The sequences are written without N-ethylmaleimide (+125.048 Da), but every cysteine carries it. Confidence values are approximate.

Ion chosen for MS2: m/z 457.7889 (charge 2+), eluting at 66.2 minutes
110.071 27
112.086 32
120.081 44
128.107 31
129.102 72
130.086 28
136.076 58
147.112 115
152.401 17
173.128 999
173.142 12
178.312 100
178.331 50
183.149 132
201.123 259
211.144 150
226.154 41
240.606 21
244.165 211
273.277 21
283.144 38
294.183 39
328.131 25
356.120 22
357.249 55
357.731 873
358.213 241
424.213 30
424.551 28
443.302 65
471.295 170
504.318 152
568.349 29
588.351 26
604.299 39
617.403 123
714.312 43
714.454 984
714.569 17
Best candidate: TVPLFLPK
Est. probability: 99%
Molecular formula: C46H75N9O10
Monoisotopic mass: 913.5637 Da
Mass error: -0.5 ppm
Cleavages seen: 6 of 7
Precursor neutral mass: 913.563 Da
Order not fixed by the main ion series: T1-V2
Fragment assignments: 120.081 = imm(F), 129.102 = y1-18, 130.086 = y1-17, 147.112 = y1, 173.128 = a2, 183.149 = int(PL-28), 201.123 = b2, 211.144 = int(PL), 226.154 = y2-18, 244.165 = y2, 357.249 = y3, 357.731 = y6(2+), 358.213 = int(PLF), 471.295 = int(PLFL), 504.318 = y4, 568.349 = int(PLFLP), 617.403 = y5, 714.454 = y6

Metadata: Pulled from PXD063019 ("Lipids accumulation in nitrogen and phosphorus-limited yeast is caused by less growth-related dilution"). Organisms in this study: Yarrowia lipolytica and Rhodotorula toruloides. The sample: strain: IFO0880; material: cells; method: label-free data-dependent acquisition, Orbitrap Fusion Lumos. Digestion was done with trypsin. Peptide fragmentation: HCD.